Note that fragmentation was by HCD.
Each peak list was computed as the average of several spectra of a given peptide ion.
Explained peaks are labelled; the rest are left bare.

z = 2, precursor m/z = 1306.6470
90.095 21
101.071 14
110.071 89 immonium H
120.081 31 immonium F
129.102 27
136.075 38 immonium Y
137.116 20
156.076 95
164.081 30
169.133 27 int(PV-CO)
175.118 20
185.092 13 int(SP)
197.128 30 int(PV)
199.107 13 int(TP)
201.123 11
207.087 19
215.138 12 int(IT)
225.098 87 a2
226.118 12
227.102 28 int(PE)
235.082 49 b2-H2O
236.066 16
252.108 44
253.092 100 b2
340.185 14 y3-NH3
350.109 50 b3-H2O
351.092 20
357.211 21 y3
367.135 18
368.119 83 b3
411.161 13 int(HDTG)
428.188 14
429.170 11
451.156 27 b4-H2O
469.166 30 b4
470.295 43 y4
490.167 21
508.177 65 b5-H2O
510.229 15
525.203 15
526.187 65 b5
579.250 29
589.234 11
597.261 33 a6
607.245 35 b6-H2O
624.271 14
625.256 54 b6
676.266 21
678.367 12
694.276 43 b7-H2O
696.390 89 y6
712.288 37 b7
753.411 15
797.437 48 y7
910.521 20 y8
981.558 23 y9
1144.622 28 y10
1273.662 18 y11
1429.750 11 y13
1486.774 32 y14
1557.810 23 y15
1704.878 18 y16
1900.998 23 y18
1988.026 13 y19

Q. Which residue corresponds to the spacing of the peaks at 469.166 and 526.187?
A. The gap comes to 57.021. The residue that fits is glycine (G), residue mass 57.021.

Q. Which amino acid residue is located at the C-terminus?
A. R = arginine.

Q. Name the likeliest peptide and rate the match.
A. DHDTGVSPVFAGGVEYAITPEIATR(+10)
Confidence: confident, 99%
Alternatives: n/a